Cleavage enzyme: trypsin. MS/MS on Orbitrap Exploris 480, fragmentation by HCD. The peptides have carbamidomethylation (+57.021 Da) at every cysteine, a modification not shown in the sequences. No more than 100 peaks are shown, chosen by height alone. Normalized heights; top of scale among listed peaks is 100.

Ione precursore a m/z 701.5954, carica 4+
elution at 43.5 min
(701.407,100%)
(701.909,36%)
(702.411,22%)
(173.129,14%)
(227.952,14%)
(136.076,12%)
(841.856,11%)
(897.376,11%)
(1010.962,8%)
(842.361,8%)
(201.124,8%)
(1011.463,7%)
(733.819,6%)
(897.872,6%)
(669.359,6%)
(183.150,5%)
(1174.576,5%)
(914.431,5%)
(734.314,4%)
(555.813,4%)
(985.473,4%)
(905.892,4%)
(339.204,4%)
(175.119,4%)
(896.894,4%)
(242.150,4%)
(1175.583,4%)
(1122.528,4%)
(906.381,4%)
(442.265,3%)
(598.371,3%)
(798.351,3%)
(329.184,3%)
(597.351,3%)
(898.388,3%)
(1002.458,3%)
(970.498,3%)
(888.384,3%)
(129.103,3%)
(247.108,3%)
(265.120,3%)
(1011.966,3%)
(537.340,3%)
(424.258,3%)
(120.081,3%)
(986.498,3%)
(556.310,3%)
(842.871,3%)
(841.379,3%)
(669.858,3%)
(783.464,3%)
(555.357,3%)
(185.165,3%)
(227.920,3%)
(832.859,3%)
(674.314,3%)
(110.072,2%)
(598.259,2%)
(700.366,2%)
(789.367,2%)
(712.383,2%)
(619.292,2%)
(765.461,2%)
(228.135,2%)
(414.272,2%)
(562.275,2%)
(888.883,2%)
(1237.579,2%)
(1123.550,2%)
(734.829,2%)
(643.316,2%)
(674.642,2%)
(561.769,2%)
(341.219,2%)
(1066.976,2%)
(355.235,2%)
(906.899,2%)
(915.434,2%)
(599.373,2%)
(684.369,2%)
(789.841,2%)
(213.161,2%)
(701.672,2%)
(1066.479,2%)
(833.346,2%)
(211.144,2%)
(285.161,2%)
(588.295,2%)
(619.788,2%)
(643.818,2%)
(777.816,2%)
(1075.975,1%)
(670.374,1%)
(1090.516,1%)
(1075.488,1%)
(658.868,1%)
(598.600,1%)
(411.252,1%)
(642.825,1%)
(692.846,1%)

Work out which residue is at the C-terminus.
K, lysine.

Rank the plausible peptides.
TVAGIIVEPIQSEGGDN(+0.98)HASDDFFRK
How sure: confident, 98%

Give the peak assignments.
y4+ 597.35, y5+ 712.38, y7+ 914.43, y8+ 985.47, y9+ 1122.53, y9++ 561.77, y10+ 1237.58, y10++ 619.29, y13++ 733.82, y14++ 798.35, y15++ 841.86, y16++ 905.89, y18++ 1010.96, y18+++ 674.31, y19++ 1075.49, b2+ 201.12, b4+ 329.18, b5+ 442.27, b6+ 555.36, b8+ 783.46, y1-H2O+ 129.10, y14-NH3++ 789.84, y15-H2O++ 832.86, y15-NH3++ 833.35, y16-H2O++ 896.89, y16-NH3++ 897.38, y18-NH3++ 1002.46, y19-H2O++ 1066.48, b5-H2O+ 424.26, b6-H2O+ 537.34, b8-H2O+ 765.46, a2+ 173.13, a5+ 414.27, int PI-CO 183.15, int IV-CO 185.17, int PI 211.14, int IV 213.16, int VAG 228.14, int IQ 242.15, int PIQ 339.20, int VAGI 341.22, int AGII 355.24, Imm-H 110.07, Imm-F 120.08, y9++ M+1 562.28, y10++ M+1 619.79, y18+++ M+1 674.64, y13++ M+1 734.31, y15++ M+1 842.36, y16-NH3++ M+1 897.87, y7+ M+1 915.43, y18++ M+1 1011.46, y18++ M+2 1011.97, y19-H2O++ M+1 1066.98

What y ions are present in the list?
y4, y5, y7, y8, y9, y10, y13, y14, y15, y16, y18 and y19.